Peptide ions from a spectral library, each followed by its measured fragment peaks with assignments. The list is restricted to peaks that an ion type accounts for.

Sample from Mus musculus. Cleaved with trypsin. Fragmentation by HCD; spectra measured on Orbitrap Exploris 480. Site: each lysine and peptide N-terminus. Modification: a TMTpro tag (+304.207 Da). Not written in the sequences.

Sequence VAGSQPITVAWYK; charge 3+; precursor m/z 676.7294
#1 mz:747.429 ab:1.000 [b5]
#2 mz:614.381 ab:0.449 [y2]
#3 mz:294.180 ab:0.431 [int(PIT-H2O)]
#4 mz:451.318 ab:0.363 [y1]
#5 mz:183.148 ab:0.251 [int(PI-CO)]
#6 mz:800.460 ab:0.233 [y3]
#7 mz:159.091 ab:0.198 [imm W]
#8 mz:619.371 ab:0.164 [b4]
#9 mz:729.419 ab:0.162 [b5-H2O]
#10 mz:532.339 ab:0.141 [b3]
#11 mz:312.190 ab:0.134 [int(PIT)]
#12 mz:404.281 ab:0.133 [b1]
#13 mz:871.497 ab:0.131 [y4]
#14 mz:719.434 ab:0.114 [a5]
#15 mz:475.318 ab:0.092 [b2]
#16 mz:601.361 ab:0.085 [b4-H2O]
#17 mz:1040.601 ab:0.070 [b8-H2O]
#18 mz:305.212 ab:0.059 [cleaved tag]
#19 mz:211.143 ab:0.058 [int(PI)]
#20 mz:957.567 ab:0.047 [b7]
#21 mz:201.122 ab:0.045 [int(TV)]
#22 mz:173.128 ab:0.042 [int(TV-CO)]
#23 mz:258.123 ab:0.039 [int(AW)]
#24 mz:1071.613 ab:0.039 [y6]
#25 mz:136.075 ab:0.038 [imm Y]
#26 mz:215.138 ab:0.034 [int(IT)]
ID confidence: 99%

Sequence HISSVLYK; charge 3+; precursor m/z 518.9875
#1 mz:442.271 ab:1.000 [b1]
#2 mz:614.381 ab:0.541 [y2]
#3 mz:451.318 ab:0.502 [y1]
#4 mz:356.208 ab:0.457 [b4-H2O^2]
#5 mz:321.697 ab:0.332 [b3^2]
#6 mz:365.213 ab:0.233 [b4^2]
#7 mz:312.692 ab:0.226 [b3-H2O^2]
#8 mz:136.075 ab:0.195 [imm Y]
#9 mz:727.465 ab:0.182 [y3]
#10 mz:711.408 ab:0.175 [b4-H2O]
#11 mz:414.276 ab:0.161 [a1]
#12 mz:729.418 ab:0.157 [b4]
#13 mz:278.181 ab:0.131 [b2^2]
#14 mz:221.639 ab:0.127 [b1^2]
#15 mz:555.356 ab:0.124 [b2]
#16 mz:405.742 ab:0.096 [b5-H2O^2]
#17 mz:305.213 ab:0.089 [cleaved tag]
#18 mz:828.487 ab:0.066 [b5]
#19 mz:642.387 ab:0.066 [b3]
#20 mz:201.122 ab:0.035 [int(IS)]
ID confidence: 99%